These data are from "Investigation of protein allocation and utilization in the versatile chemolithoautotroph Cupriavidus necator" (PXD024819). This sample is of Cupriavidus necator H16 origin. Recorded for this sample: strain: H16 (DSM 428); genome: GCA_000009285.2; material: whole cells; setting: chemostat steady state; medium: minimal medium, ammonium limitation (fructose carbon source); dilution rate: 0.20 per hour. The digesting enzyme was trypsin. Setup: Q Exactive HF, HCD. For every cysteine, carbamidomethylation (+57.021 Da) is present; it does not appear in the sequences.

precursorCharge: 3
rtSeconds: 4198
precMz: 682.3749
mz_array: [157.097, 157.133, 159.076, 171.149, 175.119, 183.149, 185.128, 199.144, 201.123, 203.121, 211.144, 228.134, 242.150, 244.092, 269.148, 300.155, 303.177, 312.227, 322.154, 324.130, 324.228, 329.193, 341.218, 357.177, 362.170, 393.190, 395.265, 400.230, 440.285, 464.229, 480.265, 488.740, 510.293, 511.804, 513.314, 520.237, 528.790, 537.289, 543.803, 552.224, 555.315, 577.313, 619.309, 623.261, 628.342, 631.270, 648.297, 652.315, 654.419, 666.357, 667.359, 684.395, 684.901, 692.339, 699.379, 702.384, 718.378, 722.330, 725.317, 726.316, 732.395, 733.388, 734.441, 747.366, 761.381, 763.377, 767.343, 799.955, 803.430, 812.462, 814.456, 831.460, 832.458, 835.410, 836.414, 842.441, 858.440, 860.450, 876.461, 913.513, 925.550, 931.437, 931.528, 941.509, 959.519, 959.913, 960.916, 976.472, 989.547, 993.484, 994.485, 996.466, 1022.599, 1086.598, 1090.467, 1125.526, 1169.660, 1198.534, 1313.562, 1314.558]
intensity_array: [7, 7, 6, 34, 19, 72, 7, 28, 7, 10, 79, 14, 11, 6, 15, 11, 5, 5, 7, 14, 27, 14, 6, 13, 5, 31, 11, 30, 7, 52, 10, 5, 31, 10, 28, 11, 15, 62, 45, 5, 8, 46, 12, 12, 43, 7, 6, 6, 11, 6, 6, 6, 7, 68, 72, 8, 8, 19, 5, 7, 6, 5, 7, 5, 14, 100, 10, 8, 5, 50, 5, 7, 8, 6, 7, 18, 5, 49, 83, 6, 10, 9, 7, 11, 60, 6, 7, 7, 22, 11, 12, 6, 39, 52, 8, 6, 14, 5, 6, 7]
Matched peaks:
157.097 → int(GV)
157.133 → int(LA-CO)
159.076 → int(TG)
171.149 → a2+
175.119 → y1+
183.149 → int(PL-CO)
185.128 → int(LA)
199.144 → b2+
211.144 → int(PL)
242.150 → int(LQ)
244.092 → int(QD)
300.155 → int(LAD)
312.227 → b3+
322.154 → y2+
324.228 → int(PLL)
329.193 → y3-CH4SO+
341.218 → int(VLQ)
357.177 → int(LQD)
393.190 → y3+
395.265 → int(PLLA)
400.230 → y4-CH4SO+
440.285 → b4+
464.229 → y4+
510.293 → int(PLLAD)
511.804 → y10-CH4SO++
513.314 → y5-CH4SO+
543.803 → y10++
555.315 → b5+
577.313 → y5+
628.342 → y6-CH4SO+
692.339 → y6+
699.379 → y7-CH4SO+
702.384 → b6+
763.377 → y7+
803.430 → b7+
812.462 → y8-CH4SO+
832.458 → a8+
842.441 → b8-H2O+
860.450 → b8+
876.461 → y8+
925.550 → y9-CH4SO+
931.528 → a9+
941.509 → b9-H2O+
959.519 → b9+
989.547 → y9+
1022.599 → y10-CH4SO+
1086.598 → y10+
1169.660 → b11+
Matches:
#1 VVLQDFTGVPLLADLAAM(+15.99)R - 99%
Calculated mass: 2044.1027 Da | Taxon: Cupriavidus necator | Precursor neutral mass: 2044.103 Da | Order not fixed by the main ion series: none